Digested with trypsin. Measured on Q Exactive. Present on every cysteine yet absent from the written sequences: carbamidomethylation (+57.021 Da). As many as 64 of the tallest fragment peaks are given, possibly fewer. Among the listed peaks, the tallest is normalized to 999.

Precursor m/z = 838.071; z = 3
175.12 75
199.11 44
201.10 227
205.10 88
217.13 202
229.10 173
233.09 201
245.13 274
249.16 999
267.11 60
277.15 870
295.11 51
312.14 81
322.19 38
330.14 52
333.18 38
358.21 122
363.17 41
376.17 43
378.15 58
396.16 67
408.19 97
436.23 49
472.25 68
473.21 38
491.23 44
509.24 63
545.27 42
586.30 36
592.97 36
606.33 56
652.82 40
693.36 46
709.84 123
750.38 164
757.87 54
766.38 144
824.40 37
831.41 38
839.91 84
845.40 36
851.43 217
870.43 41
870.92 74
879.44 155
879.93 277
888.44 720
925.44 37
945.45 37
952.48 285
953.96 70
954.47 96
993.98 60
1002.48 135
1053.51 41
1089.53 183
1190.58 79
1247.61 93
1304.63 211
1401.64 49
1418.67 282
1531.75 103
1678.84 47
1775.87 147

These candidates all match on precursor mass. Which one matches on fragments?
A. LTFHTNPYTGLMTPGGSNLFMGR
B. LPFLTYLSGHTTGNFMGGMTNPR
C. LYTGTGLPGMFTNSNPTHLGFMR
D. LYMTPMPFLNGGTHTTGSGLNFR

D; LYMTPMPFLNGGTHTTGSGLNFR. Matched ions (b and y): 5 for A, 2 for B, 3 for C and 25 for D.

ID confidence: 99%
Assignments:
* 175.12 = y1
* 322.19 = y2
* 436.23 = y3
* 606.33 = y5
* 693.36 = y6
* 750.38 = y7
* 851.43 = y8
* 952.48 = y9
* 1089.53 = y10
* 545.27 = y10^2
* 1190.58 = y11
* 1247.61 = y12
* 1304.63 = y13
* 652.82 = y13^2
* 1418.67 = y14
* 709.84 = y14^2
* 1531.75 = y15
* 766.38 = y15^2
* 839.91 = y16^2
* 1775.87 = y17
* 888.44 = y17^2
* 953.96 = y18^2
* 1002.48 = y19^2
* 277.15 = b2
* 408.19 = b3
* 509.24 = b4
* 1401.64 = y14-NH3
* 757.87 = y15-NH3^2
* 879.44 = y17-H2O^2
* 879.93 = y17-NH3^2
* 945.45 = y18-NH3^2
* 993.98 = y19-NH3^2
* 491.23 = b4-H2O
* 249.16 = a2
* 199.11 = TP internal
* 201.10 = PM-CO internal
* 205.10 = MT-CO internal
* 217.13 = PF-CO internal
* 229.10 = PM internal
* 233.09 = MT internal
* 245.13 = PF internal
* 267.11 = YM-CO internal
* 295.11 = YM internal
* 312.14 = MTP-H2O internal
* 330.14 = MTP internal
* 358.21 = PFL internal
* 376.17 = MPF internal
* 378.15 = YMT-H2O internal
* 396.16 = YMT internal
* 472.25 = PFLN internal
* 586.30 = PMPFL internal
* 954.47 = y18^2 iso1